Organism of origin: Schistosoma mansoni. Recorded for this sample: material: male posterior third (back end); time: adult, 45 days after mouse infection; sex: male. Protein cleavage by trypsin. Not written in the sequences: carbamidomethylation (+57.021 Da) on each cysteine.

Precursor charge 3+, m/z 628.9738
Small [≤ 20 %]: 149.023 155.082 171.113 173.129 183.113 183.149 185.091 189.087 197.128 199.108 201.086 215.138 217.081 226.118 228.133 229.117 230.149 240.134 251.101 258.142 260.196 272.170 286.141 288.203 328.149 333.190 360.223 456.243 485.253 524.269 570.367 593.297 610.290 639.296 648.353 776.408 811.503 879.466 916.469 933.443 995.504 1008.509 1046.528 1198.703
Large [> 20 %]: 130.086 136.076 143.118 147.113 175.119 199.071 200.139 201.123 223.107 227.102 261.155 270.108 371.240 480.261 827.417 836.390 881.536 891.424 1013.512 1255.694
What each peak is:
147.113 → y1 +K
916.469 → y8
1013.512 → y9 +P
217.081 → b2 +DT
130.086 → y1-NH3
258.142 → y2-H2O
995.504 → y9-H2O
199.071 → b2-H2O
270.108 → b3-H2O
189.087 → a2
328.149 → PET internal
456.243 → PETK internal
524.269 → PPTLD internal
639.296 → PPTLDD internal
First choice: DTAEPETKPPTLDDVEK
ID confidence: probable, 90%
Next best: -
Mods: none | Precursor mass error: -0.2 ppm | Measured neutral mass: 1883.900 Da